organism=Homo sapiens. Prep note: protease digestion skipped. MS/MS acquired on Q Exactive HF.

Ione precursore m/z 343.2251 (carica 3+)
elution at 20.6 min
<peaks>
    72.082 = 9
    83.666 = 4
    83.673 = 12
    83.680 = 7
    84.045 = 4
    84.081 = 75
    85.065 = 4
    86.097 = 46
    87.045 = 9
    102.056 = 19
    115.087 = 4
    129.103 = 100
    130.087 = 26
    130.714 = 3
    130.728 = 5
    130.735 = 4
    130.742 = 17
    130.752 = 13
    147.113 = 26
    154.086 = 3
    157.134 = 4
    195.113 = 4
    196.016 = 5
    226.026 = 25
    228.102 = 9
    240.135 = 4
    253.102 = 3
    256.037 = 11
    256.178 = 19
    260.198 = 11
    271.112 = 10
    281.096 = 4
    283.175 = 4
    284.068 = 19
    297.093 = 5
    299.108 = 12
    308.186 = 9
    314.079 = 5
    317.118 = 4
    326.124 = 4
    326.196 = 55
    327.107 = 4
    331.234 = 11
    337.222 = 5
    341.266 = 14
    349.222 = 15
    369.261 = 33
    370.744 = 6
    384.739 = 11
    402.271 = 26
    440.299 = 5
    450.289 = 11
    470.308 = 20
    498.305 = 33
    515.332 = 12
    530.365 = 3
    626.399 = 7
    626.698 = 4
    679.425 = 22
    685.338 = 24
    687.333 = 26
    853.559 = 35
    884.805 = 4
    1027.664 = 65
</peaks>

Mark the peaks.
| m/z | ion |
|---|---|
| 147.11 | y1 |
| 260.20 | y2 |
| 331.23 | y3 |
| 402.27 | y4 |
| 530.37 | y5 |
| 256.18 | b2 |
| 369.26 | b3 |
| 498.31 | b4 |
| 626.40 | b5 |
| 349.22 | b6^2+ |
| 384.74 | b7^2+ |
| 129.10 | y1-H2O |
| 130.09 | y1-NH3 |
| 853.56 | y8-H2O |
| 679.43 | b6-H2O |
| 341.27 | a3 |
| 470.31 | a4 |
| 337.22 | precursor-H2O^3+ |
| 1027.66 | precursor |
| 72.08 | imm V |
| 84.05 | imm E-H2O |
| 84.08 | imm K-NH3 |
| 86.10 | imm L/I |
| 102.06 | imm E |

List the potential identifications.
RVLEKAALK
Est. probability: 0.99

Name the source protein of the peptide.
Saccharopine dehydrogenase-like oxidoreductase (SCCPDH, Q8NBX0), residues 54 to 62.

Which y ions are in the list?
y1, y2, y3, y4 and y5.

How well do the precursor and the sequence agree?
The calculated m/z equals 343.2256; accordingly, the error equals -1.5 ppm.